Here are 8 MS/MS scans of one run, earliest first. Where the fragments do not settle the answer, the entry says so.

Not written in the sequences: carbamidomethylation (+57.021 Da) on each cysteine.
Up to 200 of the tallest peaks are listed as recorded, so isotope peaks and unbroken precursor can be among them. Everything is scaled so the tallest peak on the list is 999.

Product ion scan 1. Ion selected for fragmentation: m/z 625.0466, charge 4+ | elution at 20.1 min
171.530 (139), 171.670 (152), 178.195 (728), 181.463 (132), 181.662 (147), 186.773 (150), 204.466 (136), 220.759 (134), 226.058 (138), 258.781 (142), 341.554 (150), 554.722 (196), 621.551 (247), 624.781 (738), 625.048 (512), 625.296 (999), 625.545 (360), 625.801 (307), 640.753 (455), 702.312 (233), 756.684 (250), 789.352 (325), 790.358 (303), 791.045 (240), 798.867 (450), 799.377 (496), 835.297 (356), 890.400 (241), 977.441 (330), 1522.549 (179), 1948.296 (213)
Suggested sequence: KTEEGNNKPQKHESTSSYNYR
Estimated confidence: 90%
Theoretical neutral mass: 2496.1629 Da | Precursor mass error: -2.3 ppm | Intensity explained: 45%
Identified fragments:
625.05: parent 4+
625.30: parent 4+ isotope
625.55: parent 4+ 2nd isotope
625.80: parent 4+ 3rd isotope
702.31: y5
756.68: y19 3+
789.35: y6
790.36: y6 isotope
798.87: y13 2+
890.40: y7
977.44: y8

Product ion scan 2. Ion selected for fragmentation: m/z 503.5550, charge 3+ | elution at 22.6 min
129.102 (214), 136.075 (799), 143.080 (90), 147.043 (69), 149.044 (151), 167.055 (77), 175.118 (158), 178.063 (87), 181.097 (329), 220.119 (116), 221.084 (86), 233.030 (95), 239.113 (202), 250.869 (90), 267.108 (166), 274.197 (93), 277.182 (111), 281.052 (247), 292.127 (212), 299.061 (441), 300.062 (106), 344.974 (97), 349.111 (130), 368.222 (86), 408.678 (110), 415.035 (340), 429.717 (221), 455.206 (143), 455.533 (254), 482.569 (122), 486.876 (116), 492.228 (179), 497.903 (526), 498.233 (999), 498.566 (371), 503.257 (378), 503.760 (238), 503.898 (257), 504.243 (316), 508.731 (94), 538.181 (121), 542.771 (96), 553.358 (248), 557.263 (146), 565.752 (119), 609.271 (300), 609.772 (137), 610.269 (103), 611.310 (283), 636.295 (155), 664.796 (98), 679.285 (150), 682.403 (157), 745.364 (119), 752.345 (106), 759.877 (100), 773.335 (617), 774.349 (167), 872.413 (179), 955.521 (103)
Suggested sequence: YQSGGGSVSENHMR
Estimated confidence: 99%
Theoretical neutral mass: 1507.6474 Da | Precursor mass error: -2.8 ppm | Intensity explained: 24%
Identified fragments:
136.08: Y immonium
175.12: y1
292.13: b2
508.73: y9 2+
557.26: y4
565.75: y11 2+
609.27: y12 2+
609.77: y12 2+ isotope
610.27: y12 2+ 2nd isotope
664.80: y13-NH3 2+
773.34: y6
872.41: y7

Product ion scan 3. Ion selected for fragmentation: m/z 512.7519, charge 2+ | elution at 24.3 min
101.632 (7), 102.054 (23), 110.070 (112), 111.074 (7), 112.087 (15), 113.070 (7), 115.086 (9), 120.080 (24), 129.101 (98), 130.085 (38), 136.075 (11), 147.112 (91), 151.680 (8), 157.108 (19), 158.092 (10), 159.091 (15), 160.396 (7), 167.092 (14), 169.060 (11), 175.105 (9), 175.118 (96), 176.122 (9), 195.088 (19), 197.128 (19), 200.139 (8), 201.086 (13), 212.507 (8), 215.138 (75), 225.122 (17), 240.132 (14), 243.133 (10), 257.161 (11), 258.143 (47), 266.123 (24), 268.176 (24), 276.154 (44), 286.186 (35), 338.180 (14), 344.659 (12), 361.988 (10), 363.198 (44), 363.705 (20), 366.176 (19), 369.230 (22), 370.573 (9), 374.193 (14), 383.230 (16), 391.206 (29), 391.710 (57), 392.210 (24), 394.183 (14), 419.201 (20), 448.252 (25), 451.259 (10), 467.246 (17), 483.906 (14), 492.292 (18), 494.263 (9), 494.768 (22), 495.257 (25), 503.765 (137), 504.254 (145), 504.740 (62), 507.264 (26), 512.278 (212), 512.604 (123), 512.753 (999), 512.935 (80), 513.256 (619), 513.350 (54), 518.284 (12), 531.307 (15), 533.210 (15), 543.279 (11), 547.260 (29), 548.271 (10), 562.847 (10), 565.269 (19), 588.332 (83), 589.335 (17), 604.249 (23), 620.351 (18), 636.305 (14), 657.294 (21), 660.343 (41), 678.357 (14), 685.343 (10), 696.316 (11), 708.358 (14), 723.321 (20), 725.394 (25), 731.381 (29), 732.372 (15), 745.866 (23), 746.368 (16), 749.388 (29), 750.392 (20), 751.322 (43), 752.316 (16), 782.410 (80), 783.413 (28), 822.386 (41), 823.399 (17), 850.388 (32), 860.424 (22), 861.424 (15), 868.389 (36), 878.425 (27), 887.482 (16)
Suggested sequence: RCSEAFVR
Estimated confidence: 90%
Theoretical neutral mass: 1023.4920 Da | Precursor mass error: -2.7 ppm | Intensity explained: 42%
Identified fragments:
102.05: E immonium
112.09: R-NH3 immonium
120.08: F immonium
157.11: y1-H2O
158.09: y1-NH3
175.12: y1
176.12: y1 isotope
257.16: y2-NH3
492.29: y4
512.75: parent 2+
513.26: parent 2+ isotope
533.21: b4
604.25: b5
708.36: y6
723.32: a6
751.32: b6
822.39: a7
850.39: b7
868.39: y7

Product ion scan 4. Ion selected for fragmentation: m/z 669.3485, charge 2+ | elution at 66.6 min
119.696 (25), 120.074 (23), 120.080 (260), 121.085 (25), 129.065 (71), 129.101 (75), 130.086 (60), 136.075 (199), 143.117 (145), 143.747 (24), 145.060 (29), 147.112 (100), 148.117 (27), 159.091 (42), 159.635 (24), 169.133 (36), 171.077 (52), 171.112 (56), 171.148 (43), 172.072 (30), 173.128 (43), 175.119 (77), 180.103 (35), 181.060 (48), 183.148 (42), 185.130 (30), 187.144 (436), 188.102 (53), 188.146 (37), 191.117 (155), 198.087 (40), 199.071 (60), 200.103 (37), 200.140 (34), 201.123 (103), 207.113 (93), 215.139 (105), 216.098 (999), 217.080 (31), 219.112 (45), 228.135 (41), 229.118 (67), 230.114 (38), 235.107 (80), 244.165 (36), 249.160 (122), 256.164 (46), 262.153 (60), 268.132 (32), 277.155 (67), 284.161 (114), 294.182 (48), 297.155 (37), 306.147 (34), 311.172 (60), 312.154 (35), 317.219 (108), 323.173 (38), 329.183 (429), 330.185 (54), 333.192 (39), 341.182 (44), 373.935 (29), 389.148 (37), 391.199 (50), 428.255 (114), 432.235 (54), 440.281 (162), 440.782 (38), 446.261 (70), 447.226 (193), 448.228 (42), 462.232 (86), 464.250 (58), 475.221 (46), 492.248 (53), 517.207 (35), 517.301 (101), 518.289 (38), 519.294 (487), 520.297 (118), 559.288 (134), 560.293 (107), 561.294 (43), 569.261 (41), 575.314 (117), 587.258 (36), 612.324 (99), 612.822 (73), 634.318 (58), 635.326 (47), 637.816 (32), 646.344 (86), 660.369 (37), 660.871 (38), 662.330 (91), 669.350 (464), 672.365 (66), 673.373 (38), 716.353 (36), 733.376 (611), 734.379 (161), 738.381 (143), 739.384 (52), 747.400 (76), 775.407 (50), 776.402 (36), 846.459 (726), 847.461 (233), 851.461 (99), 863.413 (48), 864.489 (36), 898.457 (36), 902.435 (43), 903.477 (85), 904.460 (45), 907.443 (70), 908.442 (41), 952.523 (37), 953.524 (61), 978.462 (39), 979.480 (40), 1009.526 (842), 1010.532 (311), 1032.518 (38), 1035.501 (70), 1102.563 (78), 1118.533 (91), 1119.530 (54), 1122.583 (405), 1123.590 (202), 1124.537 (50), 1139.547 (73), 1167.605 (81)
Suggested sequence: TNLYISEAEGLK
Estimated confidence: 99%
Theoretical neutral mass: 1336.6874 Da | Precursor mass error: -3.7 ppm | Intensity explained: 49%
Identified fragments:
129.10: y1-H2O
130.09: y1-NH3
136.08: Y immonium
143.12: int. GL-CO
147.11: y1
148.12: y1 isotope
171.11: int. GL
173.13: int. IS-CO
188.10: a2
198.09: b2-H2O
199.07: b2-NH3
200.14: int. NL-CO
201.12: int. IS
216.10: b2
228.14: int. NL
249.16: int. LY-CO
277.16: int. LY
311.17: b3-H2O
312.15: b3-NH3
317.22: y3
329.18: b3
330.19: b3 isotope
391.20: int. NLY
428.26: y4-H2O
446.26: y4
464.25: a4
475.22: b4-NH3
492.25: b4
517.30: y5
646.34: y6
669.35: parent 2+
716.35: y7-NH3
733.38: y7
734.38: y7 isotope
846.46: y8
847.46: y8 isotope
1009.53: y9
1010.53: y9 isotope

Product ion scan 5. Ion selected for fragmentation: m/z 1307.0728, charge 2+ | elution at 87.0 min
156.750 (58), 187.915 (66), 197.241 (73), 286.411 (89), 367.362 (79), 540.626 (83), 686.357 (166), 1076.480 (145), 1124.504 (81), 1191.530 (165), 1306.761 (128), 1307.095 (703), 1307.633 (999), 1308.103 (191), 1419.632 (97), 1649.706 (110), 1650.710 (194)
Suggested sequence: ESSSPESFITEEVDESSSPQQGTR
Estimated confidence: 60%
Identified fragments:
686.36: y6
1076.48: y10
1191.53: y11
1419.63: y13
1649.71: y15
1650.71: y15 isotope

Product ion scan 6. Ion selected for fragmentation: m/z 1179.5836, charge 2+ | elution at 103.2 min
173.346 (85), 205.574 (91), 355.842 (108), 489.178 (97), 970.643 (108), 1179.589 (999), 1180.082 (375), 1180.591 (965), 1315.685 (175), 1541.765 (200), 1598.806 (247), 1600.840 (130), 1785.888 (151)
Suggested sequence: KASWTWGPEGQGAILLVNCDR
Estimated confidence: 60%
Identified fragments:
489.18: int. VNCD
1179.59: parent 2+
1180.08: parent 2+ isotope
1180.59: parent 2+ 2nd isotope
1315.69: y12
1541.77: y14
1598.81: y15

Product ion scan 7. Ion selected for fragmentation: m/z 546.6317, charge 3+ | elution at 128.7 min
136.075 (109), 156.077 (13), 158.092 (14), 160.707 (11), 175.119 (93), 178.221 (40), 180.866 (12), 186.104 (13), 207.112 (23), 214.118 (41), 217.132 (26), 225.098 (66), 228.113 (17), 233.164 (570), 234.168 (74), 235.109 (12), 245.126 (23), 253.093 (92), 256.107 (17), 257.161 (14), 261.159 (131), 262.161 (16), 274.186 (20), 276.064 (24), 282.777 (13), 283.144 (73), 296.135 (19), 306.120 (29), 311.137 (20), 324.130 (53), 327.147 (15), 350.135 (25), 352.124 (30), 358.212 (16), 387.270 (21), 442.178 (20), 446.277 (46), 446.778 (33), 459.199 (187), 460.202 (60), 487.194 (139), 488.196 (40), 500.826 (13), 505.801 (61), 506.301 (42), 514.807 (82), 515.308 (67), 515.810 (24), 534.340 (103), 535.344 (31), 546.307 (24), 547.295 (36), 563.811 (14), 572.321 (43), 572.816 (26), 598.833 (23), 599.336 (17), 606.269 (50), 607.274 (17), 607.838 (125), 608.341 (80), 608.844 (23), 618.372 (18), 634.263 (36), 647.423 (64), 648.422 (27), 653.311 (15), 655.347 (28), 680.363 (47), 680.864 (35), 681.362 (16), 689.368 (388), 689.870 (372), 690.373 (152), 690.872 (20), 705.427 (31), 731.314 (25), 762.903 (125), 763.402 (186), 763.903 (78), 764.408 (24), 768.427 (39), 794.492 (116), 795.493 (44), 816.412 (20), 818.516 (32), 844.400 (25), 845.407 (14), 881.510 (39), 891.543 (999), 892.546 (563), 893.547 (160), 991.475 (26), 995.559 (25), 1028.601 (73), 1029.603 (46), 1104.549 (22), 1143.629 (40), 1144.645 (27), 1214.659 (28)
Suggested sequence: LFYADHPFIFLVR
Estimated confidence: 99%
Theoretical neutral mass: 1636.8766 Da | Precursor mass error: -2.0 ppm | Intensity explained: 84%
Identified fragments:
136.08: Y immonium
158.09: y1-NH3
175.12: y1
207.11: int. YA-CO
217.13: int. PF-CO
225.10: int. DH-CO
233.16: a2
234.17: a2 isotope
235.11: int. YA
245.13: int. PF
253.09: int. DH
257.16: y2-NH3
261.16: b2
262.16: b2 isotope
274.19: y2
283.14: int. FY-CO
311.14: int. FY
324.13: int. ADH
350.14: int. YAD
358.21: int. PFI
387.27: y3
446.28: y7 2+
446.78: y7 2+ isotope
487.19: int. YADH
488.20: int. YADH isotope
514.81: y8 2+
515.31: y8 2+ isotope
515.81: y8 2+ 2nd isotope
534.34: y4
535.34: y4 isotope
563.81: y9-NH3 2+
572.32: y9 2+
598.83: y10-H2O 2+
599.34: y10-H2O 2+ isotope
607.84: y10 2+
608.34: y10 2+ isotope
608.84: y10 2+ 2nd isotope
647.42: y5
648.42: y5 isotope
680.36: y11-H2O 2+
680.86: y11-H2O 2+ isotope
681.36: y11-H2O 2+ 2nd isotope
689.37: y11 2+
689.87: y11 2+ isotope
690.37: y11 2+ 2nd isotope
690.87: y11 2+ 3rd isotope
762.90: y12 2+
763.40: y12 2+ isotope
763.90: y12 2+ 2nd isotope
764.41: y12 2+ 3rd isotope
794.49: y6
795.49: y6 isotope
844.40: b7
845.41: b7 isotope
891.54: y7
892.55: y7 isotope
893.55: y7 2nd isotope
991.48: b8
1028.60: y8
1029.60: y8 isotope
1104.55: b9
1143.63: y9
1214.66: y10

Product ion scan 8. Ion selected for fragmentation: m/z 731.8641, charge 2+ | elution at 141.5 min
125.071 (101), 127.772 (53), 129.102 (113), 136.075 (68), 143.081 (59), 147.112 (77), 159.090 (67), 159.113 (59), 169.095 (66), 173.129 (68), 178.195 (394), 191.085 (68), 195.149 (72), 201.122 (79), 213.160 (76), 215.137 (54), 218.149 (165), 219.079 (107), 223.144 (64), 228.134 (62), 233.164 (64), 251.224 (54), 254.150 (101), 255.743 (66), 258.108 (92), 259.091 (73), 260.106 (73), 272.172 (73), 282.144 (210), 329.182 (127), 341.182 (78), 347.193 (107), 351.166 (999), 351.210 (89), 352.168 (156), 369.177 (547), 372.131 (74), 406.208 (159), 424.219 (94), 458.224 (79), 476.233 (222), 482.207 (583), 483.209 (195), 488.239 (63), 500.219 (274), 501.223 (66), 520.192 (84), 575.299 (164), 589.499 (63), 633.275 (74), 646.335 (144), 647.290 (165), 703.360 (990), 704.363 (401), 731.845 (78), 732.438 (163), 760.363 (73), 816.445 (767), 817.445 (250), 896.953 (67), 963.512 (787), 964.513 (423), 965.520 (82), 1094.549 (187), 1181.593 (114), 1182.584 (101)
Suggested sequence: (-17.03)-QAVSMFLGAVEEAK
Estimated confidence: 99%
Theoretical neutral mass: 1461.7174 Da | Precursor mass error: -2.5 ppm | Intensity explained: 77%
Identified fragments:
129.10: y1-H2O
147.11: y1
191.09: int. SM-CO
201.12: y2-NH3
218.15: y2
219.08: int. SM
228.13: int. GAV
254.15: a3
259.09: int. EE
282.14: b3
329.18: y3-H2O
341.18: a4
347.19: y3
351.17: b4-H2O
352.17: b4-H2O isotope
369.18: b4
458.22: y4-H2O
476.23: y4
482.21: b5-H2O
483.21: b5-H2O isotope
500.22: b5
501.22: b5 isotope
575.30: y5
646.34: y6
647.29: b6
703.36: y7
704.36: y7 isotope
760.36: b7
816.45: y8
817.45: y8 isotope
963.51: y9
964.51: y9 isotope
965.52: y9 2nd isotope
1094.55: y10
1181.59: y11

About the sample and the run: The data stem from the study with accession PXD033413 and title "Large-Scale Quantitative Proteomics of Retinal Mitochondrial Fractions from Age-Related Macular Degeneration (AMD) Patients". Species: Homo sapiens. Proteolysis was carried out with trypsin. The mass spectrometer was Orbitrap Fusion Lumos.